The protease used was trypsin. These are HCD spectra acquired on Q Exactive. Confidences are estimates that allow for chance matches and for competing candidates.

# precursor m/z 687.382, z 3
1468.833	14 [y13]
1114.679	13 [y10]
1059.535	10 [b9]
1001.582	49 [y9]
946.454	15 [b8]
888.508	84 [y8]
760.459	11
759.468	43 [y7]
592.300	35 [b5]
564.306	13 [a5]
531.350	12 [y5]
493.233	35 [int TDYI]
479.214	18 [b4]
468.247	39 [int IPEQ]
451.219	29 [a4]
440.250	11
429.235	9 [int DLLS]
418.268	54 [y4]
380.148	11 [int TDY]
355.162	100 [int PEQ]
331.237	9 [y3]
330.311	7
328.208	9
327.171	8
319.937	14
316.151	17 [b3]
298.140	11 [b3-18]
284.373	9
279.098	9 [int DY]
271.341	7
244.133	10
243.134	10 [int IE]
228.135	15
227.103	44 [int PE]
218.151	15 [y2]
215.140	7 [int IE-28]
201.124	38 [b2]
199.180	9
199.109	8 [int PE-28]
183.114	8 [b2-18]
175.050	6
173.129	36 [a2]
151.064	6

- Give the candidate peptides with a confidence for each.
  * VTDYIPEQIIEDLLSLAK	confident, 99%

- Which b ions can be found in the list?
  b2, b3, b4, b5, b8 and b9.

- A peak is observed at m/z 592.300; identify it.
  Peak m/z 592.300 -> b5: the first 5 residues (VTDYI), charge 1+.

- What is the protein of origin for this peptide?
  Transient receptor potential cation channel subfamily M member 2 (NEMVEDRAFT_v1g205845, A7S2N1), residues 105 to 122.

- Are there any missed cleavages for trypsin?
  No missed cleavages.